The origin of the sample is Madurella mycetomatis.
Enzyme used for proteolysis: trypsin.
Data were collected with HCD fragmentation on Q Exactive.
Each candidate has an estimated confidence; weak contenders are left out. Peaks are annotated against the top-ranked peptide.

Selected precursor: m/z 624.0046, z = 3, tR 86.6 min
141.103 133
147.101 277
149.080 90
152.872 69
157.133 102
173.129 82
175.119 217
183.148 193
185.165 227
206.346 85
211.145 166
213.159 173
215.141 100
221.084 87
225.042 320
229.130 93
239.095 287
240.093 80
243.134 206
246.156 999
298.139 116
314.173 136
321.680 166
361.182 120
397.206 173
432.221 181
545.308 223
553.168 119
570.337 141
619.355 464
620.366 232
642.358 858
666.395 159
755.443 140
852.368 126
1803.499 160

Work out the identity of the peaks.
y1 +R 175.12
y2 +A 246.16
y3 +D 361.18
y4 +A 432.22
y5 +L 545.31
y6 +P 642.36
y6^2 321.68
y7 +L 755.44
b2 +VI 213.16
y2-17 229.13
a2 185.17
internal LP-28 183.15
internal LP 211.15
internal LE-28 215.14
internal LE 243.13
internal LEA 314.17
internal PLAD 397.21

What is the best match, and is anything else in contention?
VILEAMESLELPLADAR
Assignment confidence: 99%
Not ruled out: none

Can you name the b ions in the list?
b2.